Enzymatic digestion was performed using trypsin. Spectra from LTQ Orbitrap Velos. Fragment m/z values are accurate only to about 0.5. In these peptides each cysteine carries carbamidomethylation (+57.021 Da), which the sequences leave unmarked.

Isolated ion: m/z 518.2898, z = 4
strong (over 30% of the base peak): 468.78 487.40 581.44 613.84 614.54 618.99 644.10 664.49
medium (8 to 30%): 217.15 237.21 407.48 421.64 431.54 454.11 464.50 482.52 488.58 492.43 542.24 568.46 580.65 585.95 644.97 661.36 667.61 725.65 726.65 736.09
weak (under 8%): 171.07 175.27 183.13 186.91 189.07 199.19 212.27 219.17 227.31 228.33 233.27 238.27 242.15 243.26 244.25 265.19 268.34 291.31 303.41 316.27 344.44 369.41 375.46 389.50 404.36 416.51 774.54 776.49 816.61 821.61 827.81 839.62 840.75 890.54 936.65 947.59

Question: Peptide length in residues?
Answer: The peptide has 18 residues.

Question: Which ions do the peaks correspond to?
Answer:
175.27	y1
303.41	y2
487.40	y4
244.25	y4(2+)
816.61	y7
568.46	y10(2+)
821.61	y14(2+)
585.95	y15(3+)
217.15	b2
316.27	b3
736.09	b13(2+)
199.19	b2-H2O
189.07	a2
618.99	y16(3+) or b11-H2O(2+)
488.58	y4 isotope

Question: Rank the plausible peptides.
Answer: SEVLQKHLSTMESIALKR
Probability correct: 99%